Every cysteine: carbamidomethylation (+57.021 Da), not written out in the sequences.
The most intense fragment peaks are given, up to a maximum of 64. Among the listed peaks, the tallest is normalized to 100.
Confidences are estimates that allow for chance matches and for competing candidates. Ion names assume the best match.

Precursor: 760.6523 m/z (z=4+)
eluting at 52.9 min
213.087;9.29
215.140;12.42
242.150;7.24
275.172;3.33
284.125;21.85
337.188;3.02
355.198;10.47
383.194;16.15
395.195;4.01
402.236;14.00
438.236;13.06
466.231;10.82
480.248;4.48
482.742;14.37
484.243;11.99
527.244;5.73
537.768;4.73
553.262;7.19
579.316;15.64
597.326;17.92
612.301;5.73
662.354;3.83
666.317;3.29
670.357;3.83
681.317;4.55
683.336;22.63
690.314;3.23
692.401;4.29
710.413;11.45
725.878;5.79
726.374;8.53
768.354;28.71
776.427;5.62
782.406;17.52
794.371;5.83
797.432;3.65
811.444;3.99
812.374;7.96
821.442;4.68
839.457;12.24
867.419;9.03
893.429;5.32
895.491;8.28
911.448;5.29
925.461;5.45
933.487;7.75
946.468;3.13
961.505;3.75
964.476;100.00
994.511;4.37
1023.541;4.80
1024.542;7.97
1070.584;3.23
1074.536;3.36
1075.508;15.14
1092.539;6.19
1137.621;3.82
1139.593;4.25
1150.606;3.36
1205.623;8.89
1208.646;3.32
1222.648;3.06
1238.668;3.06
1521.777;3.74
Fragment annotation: 213.09 is int(PD), 215.14 is b2, 242.15 is int(LQ), 275.17 is y3, 284.13 is int(PDA), 337.19 is int(EPK-H2O), 355.20 is int(EPK), 383.19 is int(PDAV), 438.24 is y4, 480.25 is b5-H2O, 482.74 is y9++, 484.24 is int(EPKE), 527.24 is int(PVSQD), 537.77 is y10-H2O++, 553.26 is y5, 579.32 is b6-H2O, 597.33 is b6, 612.30 is int(PKEEQ), 681.32 is y6, 683.34 is int(PKEEQA), 690.31 is int(PVSQDY), 768.35 is y7, 867.42 is y8, 946.47 is y9-H2O, 964.48 is y9, 1074.54 is y10-H2O, 1075.51 is y10-NH3, 1092.54 is y10, 1205.62 is y11
ID: TLPDAVTIIEPKEEQAVLQPVSQDYGAK
Match probability: 0.80
Other contenders: TLPDAVITIEPKEEQAVLQPVSQDYGAK - 0.05
Two adjacent residues could be the other way round.

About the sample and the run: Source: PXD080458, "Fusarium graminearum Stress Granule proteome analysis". Sample source (organism): Fusarium graminearum. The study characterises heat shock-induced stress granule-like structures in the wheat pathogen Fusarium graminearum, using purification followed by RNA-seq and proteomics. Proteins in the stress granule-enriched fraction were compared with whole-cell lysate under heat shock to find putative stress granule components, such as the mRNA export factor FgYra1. Sample conditions: extract: stress granule-enriched fraction. Proteins were subjected to digestion with trypsin. Source instrument: Q Exactive.